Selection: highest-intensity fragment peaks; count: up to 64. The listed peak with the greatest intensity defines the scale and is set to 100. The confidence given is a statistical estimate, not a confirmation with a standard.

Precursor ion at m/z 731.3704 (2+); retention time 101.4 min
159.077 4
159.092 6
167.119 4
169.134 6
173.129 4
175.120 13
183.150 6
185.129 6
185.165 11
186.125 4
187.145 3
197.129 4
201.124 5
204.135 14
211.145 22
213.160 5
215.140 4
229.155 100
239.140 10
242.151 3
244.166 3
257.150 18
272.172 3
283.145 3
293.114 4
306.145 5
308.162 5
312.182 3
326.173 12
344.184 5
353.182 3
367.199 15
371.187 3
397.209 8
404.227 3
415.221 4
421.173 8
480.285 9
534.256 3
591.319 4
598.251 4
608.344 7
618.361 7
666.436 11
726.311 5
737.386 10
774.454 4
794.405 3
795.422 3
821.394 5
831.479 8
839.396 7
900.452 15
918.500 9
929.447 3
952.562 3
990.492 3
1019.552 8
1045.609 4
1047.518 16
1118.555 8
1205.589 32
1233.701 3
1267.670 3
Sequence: [+42.0106]-TISAFYEQLYGK
Match probability: 0.85
Modifications: acetylation on the N-terminus; Elemental formula: C69H100N14O21; Monoisotopic mass: 1460.7187 Da; Precursor mass error: +5.1 ppm; Measured neutral mass: 1460.726 Da; Residues the ladder does not order: T1-I2, G11-K12
Explained peaks: 159.077 -> int SA, 173.129 -> int IS-CO, 186.125 -> y2-H2O, 201.124 -> int IS, 204.135 -> y2, 229.155 -> a2, 239.140 -> b2-H2O, 242.151 -> int QL, 257.150 -> b2, 293.114 -> int YE, 306.145 -> int SAF, 326.173 -> b3-H2O, 344.184 -> b3, 367.199 -> y3, 397.209 -> b4-H2O, 415.221 -> b4, 421.173 -> int YEQ, 480.285 -> y4, 534.256 -> int YEQL, 591.319 -> y5-NH3, 608.344 -> y5, 737.386 -> y6, 900.452 -> y7, 1047.518 -> y8, 1118.555 -> y9, 1205.589 -> y10

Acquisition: Sample source (organism): Bombyx mori. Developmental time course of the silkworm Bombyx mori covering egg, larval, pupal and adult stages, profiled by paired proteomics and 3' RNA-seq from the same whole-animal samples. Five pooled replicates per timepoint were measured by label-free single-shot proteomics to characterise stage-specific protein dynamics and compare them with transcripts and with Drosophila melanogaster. Conditions of this sample: material: whole animal; time: pupa, day 3 post-pupation; stage: pupa. The protease here was trypsin. MS instrument: Orbitrap Exploris 480 | fragmentation: HCD.